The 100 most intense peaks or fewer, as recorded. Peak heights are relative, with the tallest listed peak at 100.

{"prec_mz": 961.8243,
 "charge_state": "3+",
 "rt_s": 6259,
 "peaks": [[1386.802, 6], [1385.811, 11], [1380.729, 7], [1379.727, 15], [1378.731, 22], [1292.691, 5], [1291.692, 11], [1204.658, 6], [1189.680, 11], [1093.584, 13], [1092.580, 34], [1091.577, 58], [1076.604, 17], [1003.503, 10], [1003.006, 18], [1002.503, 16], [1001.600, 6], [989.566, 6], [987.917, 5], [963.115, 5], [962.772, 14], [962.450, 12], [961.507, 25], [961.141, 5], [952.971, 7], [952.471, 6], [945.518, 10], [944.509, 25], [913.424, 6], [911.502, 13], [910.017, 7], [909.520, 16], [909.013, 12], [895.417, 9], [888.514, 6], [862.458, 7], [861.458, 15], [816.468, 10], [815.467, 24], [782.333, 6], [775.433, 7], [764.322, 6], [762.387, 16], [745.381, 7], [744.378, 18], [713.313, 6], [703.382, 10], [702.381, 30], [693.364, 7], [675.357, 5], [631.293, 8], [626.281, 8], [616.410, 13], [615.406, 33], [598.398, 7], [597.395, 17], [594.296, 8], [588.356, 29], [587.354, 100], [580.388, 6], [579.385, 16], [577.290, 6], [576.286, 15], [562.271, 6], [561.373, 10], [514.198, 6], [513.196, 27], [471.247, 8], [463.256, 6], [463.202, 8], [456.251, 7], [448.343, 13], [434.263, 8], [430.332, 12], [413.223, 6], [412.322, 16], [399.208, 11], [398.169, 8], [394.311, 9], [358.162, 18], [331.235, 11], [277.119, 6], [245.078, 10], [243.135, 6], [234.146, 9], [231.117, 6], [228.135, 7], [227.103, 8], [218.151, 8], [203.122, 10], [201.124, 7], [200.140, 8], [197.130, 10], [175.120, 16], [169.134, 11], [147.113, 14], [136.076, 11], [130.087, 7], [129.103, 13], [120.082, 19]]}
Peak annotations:
m/z 175.120: y1 +R
m/z 587.354: y5
m/z 702.381: y6 +D
m/z 815.467: y7 +L
m/z 944.509: y8 +E
m/z 1091.577: y9 +F
m/z 1204.658: y10 +I
m/z 1291.692: y11 +S
m/z 1378.731: y12 +S
m/z 1002.503: y18^2
m/z 231.117: b2 +MV
m/z 594.296: b5 +YSL
m/z 693.364: b6 +V
m/z 463.202: b4-H2O
m/z 576.286: b5-H2O
m/z 675.357: b6-H2O
m/z 762.387: b7-H2O
m/z 861.458: b8-H2O
m/z 203.122: a2
m/z 358.162: int. ELD
m/z 398.169: int. PEGN
m/z 463.256: int. VYSL
m/z 513.196: int. PEGND
m/z 626.281: int. PEGNDI
m/z 120.082: imm(F)
m/z 136.076: imm(Y)
m/z 514.198: int. PEGND isotope
m/z 577.290: b5-H2O isotope
m/z 588.356: y5 isotope
m/z 703.382: y6 isotope
m/z 816.468: y7 isotope
m/z 862.458: b8-H2O isotope
m/z 945.518: y8 isotope
m/z 1003.006: y18^2 isotope
m/z 1003.503: y18^2 2nd isotope
m/z 1092.580: y9 isotope
m/z 1093.584: y9 2nd isotope
m/z 1292.691: y11 isotope
m/z 1379.727: y12 isotope
m/z 1380.729: y12 2nd isotope
Peptide call: MVYSLVSVPEGNDISSIFELDPTTLR selected as M+1 (0.90)
Modified residues: none
Bond coverage: 13 of 25
Taxon: Homo sapiens
Observed mass: 2882.451 Da (M+1 peak)
Order not shown by the fragments: M1-V2, Y3-L5, S7-V8, P9-I14, P22-L25

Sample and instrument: Sample species: Homo sapiens. Experimental condition: material: bladder tissue; method: LC-MS/MS, Q Exactive HF. Protein cleavage by trypsin. Which fragmentation method? HCD.